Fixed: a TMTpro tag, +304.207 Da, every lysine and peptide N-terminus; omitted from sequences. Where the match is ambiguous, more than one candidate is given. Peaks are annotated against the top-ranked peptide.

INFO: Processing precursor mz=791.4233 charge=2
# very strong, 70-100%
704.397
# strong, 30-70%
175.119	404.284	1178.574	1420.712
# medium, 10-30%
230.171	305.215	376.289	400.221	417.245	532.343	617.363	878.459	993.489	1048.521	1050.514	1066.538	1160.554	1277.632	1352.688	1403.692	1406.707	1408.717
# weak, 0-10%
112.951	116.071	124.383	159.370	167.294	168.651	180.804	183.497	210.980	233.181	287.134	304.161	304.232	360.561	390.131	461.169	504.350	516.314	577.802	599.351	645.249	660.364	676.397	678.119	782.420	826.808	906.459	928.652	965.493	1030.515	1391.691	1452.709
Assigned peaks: 175.12 -> y1, 287.13 -> y2-NH3, 304.16 -> y2, 305.22 -> cleaved tag, 376.29 -> a1, 400.22 -> y3-NH3, 404.28 -> b1, 417.25 -> y3, 504.35 -> a2, 516.31 -> y4, 532.34 -> b2, 599.35 -> y5-H2O, 617.36 -> y5, 676.40 -> b4, 704.40 -> y6, 782.42 -> parent-H2O^2+, 878.46 -> b6, 906.46 -> y8, 965.49 -> b7, 993.49 -> y9, 1048.52 -> b8-H2O, 1050.51 -> y10, 1066.54 -> b8, 1160.55 -> y11-H2O, 1178.57 -> y11
Best match: VQGSSDSTVLER (prob. 99%)
Formula: C59[13C]7H113N17[15N]2O25
Monoisotopic mass: 1580.8331 Da
Error: -0.6 ppm
Intensity explained: 65%
Bonds covered: 10 of 11
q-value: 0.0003
From protein: Myosin XVIIIb (Myo18b, E9PV66)
Location: 1085-1096
Measured neutral mass: 1580.832 Da
Order not fixed by the main ion series: S5-D6

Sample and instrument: The analysed material came from Mus musculus. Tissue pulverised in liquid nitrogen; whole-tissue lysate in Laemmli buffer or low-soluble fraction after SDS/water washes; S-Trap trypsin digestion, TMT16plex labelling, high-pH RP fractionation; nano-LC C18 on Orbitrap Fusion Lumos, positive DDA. Recorded for this sample: strain: C57BL/6J; genotype: wild type; mixed in run: ages 6, 15, 24 and 30 months. The peptides result from digestion with trypsin. Acquired on Orbitrap Fusion Lumos.